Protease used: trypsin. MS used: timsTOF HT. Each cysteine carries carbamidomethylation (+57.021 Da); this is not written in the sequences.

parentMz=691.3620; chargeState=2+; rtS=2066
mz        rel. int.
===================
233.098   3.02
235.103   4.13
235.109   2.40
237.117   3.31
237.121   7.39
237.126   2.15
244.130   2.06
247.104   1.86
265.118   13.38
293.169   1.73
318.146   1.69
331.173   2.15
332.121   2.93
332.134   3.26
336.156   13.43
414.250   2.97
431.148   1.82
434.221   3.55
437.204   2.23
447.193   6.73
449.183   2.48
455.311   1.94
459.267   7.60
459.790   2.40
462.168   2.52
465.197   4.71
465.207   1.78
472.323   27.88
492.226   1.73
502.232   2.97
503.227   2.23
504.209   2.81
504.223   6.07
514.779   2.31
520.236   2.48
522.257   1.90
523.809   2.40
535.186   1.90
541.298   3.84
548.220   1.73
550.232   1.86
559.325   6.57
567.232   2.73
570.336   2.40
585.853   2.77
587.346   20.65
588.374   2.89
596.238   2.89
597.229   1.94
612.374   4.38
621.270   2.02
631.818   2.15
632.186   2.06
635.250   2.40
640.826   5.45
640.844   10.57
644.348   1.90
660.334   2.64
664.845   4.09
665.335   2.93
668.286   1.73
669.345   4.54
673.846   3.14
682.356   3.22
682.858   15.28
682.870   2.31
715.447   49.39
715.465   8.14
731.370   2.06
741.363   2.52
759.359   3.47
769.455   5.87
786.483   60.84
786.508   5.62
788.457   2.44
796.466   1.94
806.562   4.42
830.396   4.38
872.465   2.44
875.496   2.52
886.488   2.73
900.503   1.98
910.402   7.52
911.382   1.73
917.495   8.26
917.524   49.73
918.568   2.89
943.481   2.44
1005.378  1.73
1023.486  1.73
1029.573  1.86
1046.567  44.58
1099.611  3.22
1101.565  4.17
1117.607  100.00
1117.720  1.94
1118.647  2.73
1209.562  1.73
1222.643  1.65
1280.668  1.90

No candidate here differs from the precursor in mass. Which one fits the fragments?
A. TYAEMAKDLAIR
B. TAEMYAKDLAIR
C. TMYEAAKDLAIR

A; TYAEMAKDLAIR. Per candidate, the matched b and y ions number 16 for A, 9 for B and 10 for C.

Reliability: 0.99
Assignments: y4 = 472.323, y5 = 587.346, y6 = 715.447, y7 = 786.483, y8 = 917.524, y8^2+ = 459.267, y9 = 1046.567, y10 = 1117.607, y11 = 1280.668, y11^2+ = 640.844, b2 = 265.118, b3 = 336.156, b4 = 465.197, b5 = 596.238, b8 = 910.402, b9 = 1023.486, y7-NH3 = 769.455, y8-NH3 = 900.503, y9-H2O^2+ = 514.779, y10-H2O = 1099.611, b2-H2O = 247.104, b3-H2O = 318.146, b4-H2O = 447.193, a2 = 237.121, a4 = 437.204, p-H2O^2+ = 682.356, p-NH3^2+ = 682.858, int(YA) = 235.109, int(KD) = 244.130